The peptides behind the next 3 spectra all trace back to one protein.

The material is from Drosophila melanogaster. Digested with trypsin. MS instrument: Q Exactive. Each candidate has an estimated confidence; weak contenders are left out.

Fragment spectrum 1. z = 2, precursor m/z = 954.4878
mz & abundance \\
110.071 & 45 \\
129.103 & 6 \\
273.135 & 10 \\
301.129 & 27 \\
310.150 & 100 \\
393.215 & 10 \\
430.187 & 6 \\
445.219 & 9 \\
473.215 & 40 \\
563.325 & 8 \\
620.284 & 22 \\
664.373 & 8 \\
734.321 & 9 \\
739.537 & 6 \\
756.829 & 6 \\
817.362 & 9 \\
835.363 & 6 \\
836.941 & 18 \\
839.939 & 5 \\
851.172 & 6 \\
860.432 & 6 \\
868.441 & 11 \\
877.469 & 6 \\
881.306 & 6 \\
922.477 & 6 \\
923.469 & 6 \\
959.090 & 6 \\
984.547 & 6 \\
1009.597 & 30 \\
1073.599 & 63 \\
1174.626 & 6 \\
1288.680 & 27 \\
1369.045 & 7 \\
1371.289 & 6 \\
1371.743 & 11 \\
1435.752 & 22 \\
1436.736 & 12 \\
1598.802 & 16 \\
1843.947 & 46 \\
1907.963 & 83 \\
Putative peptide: TAHYFNTPVNVTGLM[+15.9949]VK
Assignment confidence: 99%
Peak identities: 310.150 b3, 1907.963 precursor, 1073.599 y10, 110.071 immonium H, 473.215 b4, 1009.597 y10-CH4SO, 1288.680 y12, 301.129 internal-HY, 620.284 b5, 1435.752 y13, 1598.802 y14, 868.441 y15^2, 393.215 y3, 273.135 internal-HY-CO, 734.321 b6, 445.219 a4, 817.362 b7-H2O, 563.325 y5, 664.373 y6, 835.363 b7, 877.469 y8, 129.103 y1-H2O

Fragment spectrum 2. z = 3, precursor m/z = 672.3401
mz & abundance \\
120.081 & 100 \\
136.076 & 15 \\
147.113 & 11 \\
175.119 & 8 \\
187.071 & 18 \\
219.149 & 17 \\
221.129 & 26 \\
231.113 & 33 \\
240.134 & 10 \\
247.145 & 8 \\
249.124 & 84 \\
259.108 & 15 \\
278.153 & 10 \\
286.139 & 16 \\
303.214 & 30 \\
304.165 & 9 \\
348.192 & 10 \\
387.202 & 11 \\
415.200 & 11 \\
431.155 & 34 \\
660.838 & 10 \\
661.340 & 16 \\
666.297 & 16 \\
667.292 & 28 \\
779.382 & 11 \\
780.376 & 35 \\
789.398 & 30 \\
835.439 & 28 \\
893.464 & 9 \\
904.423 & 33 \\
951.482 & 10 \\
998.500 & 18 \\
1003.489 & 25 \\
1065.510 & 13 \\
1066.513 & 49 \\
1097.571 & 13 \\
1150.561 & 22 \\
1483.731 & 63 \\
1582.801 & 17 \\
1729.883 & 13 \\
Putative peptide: EGVFVYGLFVDGAGWDKR
Assignment confidence: 99%
Peak identities: 120.081 immonium F, 1483.731 y13, 904.423 y8, 303.214 y2, 789.398 y7, 1003.489 y9, 1150.561 y10, 187.071 b2, 1582.801 y14, 219.149 internal-VF-CO, 286.139 b3, 661.340 y5, 136.076 immonium Y, 1729.883 y15, 415.200 b4-H2O, 660.838 y12^2, 304.165 internal-GVF, 247.145 internal-VF, 175.119 y1

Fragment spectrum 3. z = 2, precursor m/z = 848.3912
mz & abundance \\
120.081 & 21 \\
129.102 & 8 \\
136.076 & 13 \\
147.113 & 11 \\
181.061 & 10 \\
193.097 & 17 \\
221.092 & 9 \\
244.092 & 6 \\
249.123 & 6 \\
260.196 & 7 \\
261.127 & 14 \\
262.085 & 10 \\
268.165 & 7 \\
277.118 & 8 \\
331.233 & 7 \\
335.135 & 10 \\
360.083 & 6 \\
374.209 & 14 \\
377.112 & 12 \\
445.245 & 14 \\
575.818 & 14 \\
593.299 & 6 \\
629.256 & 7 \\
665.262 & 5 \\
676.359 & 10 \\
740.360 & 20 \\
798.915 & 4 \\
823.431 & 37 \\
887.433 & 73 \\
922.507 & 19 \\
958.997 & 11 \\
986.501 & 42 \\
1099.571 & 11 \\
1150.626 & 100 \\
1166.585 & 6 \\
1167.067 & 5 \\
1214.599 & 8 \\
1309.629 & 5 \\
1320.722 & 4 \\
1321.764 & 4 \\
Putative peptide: GYNM[+15.9949]DLVFFM[+15.9949]DALK
Assignment confidence: 99%
Peak identities: 887.433 y7, 986.501 y8, 823.431 y7-CH4SO, 120.081 immonium F, 740.360 y6, 922.507 y8-CH4SO, 193.097 a2, 136.076 immonium Y, 377.112 internal-NM[+15.9949]D, 147.113 y1, 262.085 internal-NM[+15.9949], 335.135 b3, 221.092 b2, 129.102 y1-H2O, 1214.599 y10, 260.196 y2, 331.233 y3, 593.299 y5

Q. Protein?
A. Male fertility factor kl3 (kl-3, A8Y5B7).